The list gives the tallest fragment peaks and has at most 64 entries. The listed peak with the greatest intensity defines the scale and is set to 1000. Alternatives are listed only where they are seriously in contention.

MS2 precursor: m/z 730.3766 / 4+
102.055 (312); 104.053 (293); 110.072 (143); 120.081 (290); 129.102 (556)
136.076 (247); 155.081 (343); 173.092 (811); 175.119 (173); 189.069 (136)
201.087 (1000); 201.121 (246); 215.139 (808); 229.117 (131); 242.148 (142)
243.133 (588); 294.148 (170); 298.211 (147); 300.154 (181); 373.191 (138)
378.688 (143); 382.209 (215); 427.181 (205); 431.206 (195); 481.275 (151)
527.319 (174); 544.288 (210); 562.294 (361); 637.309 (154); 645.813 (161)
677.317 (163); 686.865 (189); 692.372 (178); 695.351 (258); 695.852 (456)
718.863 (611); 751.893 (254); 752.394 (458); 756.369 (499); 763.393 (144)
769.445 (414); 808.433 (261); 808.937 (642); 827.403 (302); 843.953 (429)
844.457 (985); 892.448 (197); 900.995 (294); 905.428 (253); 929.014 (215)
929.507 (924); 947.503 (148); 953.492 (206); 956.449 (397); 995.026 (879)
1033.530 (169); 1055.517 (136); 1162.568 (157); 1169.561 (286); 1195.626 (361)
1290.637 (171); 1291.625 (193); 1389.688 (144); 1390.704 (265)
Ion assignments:
y2: 294.148
y3: 431.206
y4: 544.288
y6: 756.369
y6++: 378.688
y7: 827.403
y8: 956.449
y9: 1055.517
y10: 1169.561
y13++: 718.863
b2: 243.133
b3: 300.154
b7: 769.445
b11: 1195.626
y1-H2O: 129.102
y6-CH4SO: 692.372
y8-CH4SO: 892.448
y13-CH4SO++: 686.865
a2: 215.139
int(PGIN): 382.209
int(PDVD): 427.181
int(PGINV): 481.275
imm(E): 102.055
imm(M): 104.053
imm(H): 110.072
Best hit: LEGEIKVPDVDISSPGINVEAPDIHM[Oxidation]K (0.99)
Formula: C127H208N32O44S | Explained intensity: 38% | Source protein: AHNAK nucleoprotein (Ahnak, E9Q616) | Position in protein: 4893-4919 | Protein's organism: Mus musculus | Order not shown by the fragments: L1-E2, E4-V7, P8-D11, I12-S14, P15-I17, P22-D23, M26-K27

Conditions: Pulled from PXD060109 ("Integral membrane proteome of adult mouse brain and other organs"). Sample: Mus musculus. The proteins were cleaved with trypsin.